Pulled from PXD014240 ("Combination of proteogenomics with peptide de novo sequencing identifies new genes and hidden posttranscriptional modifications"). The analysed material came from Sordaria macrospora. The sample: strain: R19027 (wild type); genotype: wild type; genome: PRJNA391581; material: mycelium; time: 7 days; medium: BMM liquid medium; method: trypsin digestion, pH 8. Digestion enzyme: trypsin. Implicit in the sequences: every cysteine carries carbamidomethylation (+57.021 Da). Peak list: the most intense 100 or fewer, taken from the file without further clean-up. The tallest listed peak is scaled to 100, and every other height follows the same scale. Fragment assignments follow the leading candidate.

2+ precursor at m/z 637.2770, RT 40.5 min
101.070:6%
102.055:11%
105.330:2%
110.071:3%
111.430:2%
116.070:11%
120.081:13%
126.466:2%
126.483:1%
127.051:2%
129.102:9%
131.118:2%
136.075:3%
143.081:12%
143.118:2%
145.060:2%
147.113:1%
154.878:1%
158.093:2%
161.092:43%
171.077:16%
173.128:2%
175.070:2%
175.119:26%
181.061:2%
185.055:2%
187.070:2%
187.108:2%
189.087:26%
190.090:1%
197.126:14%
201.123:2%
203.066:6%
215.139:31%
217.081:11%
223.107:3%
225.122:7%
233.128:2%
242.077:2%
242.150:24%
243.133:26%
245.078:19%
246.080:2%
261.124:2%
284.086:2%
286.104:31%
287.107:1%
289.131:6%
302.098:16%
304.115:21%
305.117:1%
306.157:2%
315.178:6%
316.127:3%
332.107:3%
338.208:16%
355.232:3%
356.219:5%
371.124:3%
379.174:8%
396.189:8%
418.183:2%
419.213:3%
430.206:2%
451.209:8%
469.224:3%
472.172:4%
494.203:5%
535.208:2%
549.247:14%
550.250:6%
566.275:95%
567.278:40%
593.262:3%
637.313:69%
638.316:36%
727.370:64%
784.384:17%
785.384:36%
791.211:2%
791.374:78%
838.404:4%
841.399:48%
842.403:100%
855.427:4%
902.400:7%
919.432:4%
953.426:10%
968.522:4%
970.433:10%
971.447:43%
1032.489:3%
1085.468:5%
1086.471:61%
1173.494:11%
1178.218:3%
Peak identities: 102.055 = imm E, 120.081 = imm F, 136.075 = imm Y, 158.093 = y1-17, 161.092 = a2, 171.077 = b2-18, 175.119 = y1, 189.087 = b2, 190.090 = b2 13C, 284.086 = internal DEG-18, 286.104 = b3-18, 287.107 = b3-18 13C, 289.131 = y2-17, 302.098 = internal DEG, 304.115 = b3, 305.117 = b3 13C, 306.157 = y2, 332.107 = internal SDE, 451.209 = y3-18, 469.224 = y3, 472.172 = b5-18, 549.247 = y4-17, 550.250 = y4-17 13C, 566.275 = y4, 567.278 = y4 13C, 784.384 = y6, 841.399 = y7, 953.426 = y8-17, 970.433 = y8, 1085.468 = y9
Proposed sequence: TSDEGFAPYMR
Certainty: confident
Alternative assignments: nothing close
PTMs: none; Elemental formula: C55H80N14O19S; Matched intensity: 37%; Bond coverage: 8 of 10; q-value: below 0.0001; Protein match: Histidine kinase group protein (SMACR_00215, A0A8S9A4P1); Residues: 741-751; Protein's organism: Sordaria macrospora; Measured neutral mass: 1272.539 Da; Order not fixed by the main ion series: T1-S2, F6-A7